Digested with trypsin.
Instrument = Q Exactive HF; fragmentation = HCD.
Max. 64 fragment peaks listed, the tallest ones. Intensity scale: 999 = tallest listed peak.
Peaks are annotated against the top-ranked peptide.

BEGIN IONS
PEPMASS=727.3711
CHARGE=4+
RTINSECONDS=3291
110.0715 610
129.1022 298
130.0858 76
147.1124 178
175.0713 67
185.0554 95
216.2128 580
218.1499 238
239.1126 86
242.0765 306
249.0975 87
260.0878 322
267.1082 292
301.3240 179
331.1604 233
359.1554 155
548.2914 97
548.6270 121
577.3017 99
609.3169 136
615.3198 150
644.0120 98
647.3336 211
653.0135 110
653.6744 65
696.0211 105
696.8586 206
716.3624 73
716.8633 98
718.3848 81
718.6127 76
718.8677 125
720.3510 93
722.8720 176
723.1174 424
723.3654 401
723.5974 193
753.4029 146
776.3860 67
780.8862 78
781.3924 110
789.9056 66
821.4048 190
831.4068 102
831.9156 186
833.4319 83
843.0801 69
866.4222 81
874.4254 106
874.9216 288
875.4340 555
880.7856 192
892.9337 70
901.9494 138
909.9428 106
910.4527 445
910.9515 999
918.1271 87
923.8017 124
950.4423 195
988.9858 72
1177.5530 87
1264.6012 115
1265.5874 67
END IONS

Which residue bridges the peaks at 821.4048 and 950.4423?
The observed gap, 129.0375, agrees with the residue mass of glutamate (E), 129.0426.

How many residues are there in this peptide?
Peptide length = 26 residues.

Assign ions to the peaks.
110.07 -> imm. H; 129.10 -> y1-18; 130.09 -> y1-17; 147.11 -> y1; 218.15 -> y2; 239.11 -> a2; 249.10 -> b2-18; 267.11 -> b2; 548.29 -> b14^3; 548.63 -> b14^3 isotope; 577.30 -> b15^3; 615.32 -> b16^3; 647.33 -> b11^2; 653.01 -> b17^3; 696.02 -> b18^3; 696.86 -> b12^2; 720.35 -> y7; 722.87 -> precursor-18^4; 723.12 -> precursor-17^4; 723.37 -> precursor-17^4 isotope; 753.40 -> b13^2; 821.40 -> y8; 843.08 -> y23^3; 880.79 -> y24^3; 923.80 -> y25^3; 950.44 -> y9; 1177.55 -> y11; 1264.60 -> y12

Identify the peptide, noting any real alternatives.
HELATSRQELQVLHSNLETSAQSEAK
ID confidence: confident

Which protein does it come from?
Huntingtin-interacting protein 1 (Hip1, Q8VD75), residues 532 to 557.

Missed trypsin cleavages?
The chain stayed uncut after R7, which makes 1.